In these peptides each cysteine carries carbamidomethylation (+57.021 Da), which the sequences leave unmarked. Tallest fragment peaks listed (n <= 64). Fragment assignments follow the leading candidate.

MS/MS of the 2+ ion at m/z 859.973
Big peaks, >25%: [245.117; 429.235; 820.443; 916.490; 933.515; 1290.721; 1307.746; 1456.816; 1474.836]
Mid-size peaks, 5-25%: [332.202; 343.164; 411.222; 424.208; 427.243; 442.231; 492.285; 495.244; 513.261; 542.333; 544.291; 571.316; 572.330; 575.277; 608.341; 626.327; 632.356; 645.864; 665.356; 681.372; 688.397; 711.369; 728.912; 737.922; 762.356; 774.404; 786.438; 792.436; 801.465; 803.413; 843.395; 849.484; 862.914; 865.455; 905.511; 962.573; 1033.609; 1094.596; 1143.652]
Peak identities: {"y(2) +PE": 245.117, "y(3) +K[+56.0262]": 429.235, "y(6) +PLF": 786.438, "b(3) +QDV": 343.164, "b(4) +V": 442.231, "b(5) +A": 513.261, "b(8) +LGH": 820.443, "b(9) +L": 933.515, "b(11) +PL": 1143.652, "b(11)^2": 572.330, "b(12) +F": 1290.721, "b(12)^2": 645.864, "b(13) +K[+56.0262]": 1474.836, "b(13)^2": 737.922, "y(3)-H2O": 411.222, "b(6)-H2O": 608.341, "b(7)-H2O": 665.356, "b(8)-NH3": 803.413, "b(9)-NH3": 916.490, "b(13)-H2O": 1456.816, "b(13)-H2O^2": 728.912, "a(8)": 792.436, "int PLFK[+56.0262]": 542.333}
Suggested sequence: QDVVALGHLPLFK[+56.0262]PE
Confidence: high, 90%
Runners-up: -
Modifications: propionylation on K13
Molecular formula: C81H127N19O22
Matched intensity: 68%
Bonds covered: 8 of 14
Precursor neutral mass: 1717.931 Da

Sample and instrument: The proteins had been digested by trypsin.